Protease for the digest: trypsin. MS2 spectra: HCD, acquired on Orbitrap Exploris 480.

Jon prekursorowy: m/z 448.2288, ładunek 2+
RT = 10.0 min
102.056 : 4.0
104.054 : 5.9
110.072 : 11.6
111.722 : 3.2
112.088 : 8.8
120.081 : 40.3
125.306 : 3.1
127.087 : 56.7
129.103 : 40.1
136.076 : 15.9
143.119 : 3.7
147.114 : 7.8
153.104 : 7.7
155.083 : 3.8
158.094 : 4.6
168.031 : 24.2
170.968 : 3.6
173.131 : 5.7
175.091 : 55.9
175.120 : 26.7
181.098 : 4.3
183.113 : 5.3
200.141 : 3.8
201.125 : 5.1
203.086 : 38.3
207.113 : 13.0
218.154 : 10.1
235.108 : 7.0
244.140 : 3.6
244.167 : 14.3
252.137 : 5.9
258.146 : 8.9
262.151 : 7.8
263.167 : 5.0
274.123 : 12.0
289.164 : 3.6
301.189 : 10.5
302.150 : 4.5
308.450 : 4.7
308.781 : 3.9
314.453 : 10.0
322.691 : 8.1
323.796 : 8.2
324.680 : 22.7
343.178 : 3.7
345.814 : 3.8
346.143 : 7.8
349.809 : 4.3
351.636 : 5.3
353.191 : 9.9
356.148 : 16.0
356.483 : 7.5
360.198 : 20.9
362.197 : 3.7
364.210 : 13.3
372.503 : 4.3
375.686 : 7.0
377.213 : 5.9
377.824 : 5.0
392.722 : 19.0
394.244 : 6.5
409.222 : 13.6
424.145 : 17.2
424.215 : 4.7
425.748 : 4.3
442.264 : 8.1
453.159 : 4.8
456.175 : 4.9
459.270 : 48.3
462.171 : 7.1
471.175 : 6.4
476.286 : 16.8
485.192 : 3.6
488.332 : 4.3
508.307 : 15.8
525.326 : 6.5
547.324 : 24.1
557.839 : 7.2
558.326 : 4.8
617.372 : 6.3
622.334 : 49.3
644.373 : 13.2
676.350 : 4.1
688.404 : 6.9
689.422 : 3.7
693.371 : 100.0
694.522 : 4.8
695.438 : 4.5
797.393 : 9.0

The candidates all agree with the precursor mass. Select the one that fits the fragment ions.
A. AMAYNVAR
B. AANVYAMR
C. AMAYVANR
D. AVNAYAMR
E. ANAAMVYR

Option C, AMAYVANR. Ion matches (b and y): 6 for A, 1 for B, 8 for C, 1 for D and 1 for E.

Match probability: 99%
Peak identities: y1 (175.120), y2 (289.164), y3 (360.198), y4 (459.270), y5 (622.334), y6 (693.371), b2 (203.086), b3 (274.123), y1-NH3 (158.094), y3-NH3 (343.178), y6-NH3 (676.350), a2 (175.091), immonium M (104.054), immonium R-NH3 (112.088), immonium Y (136.076)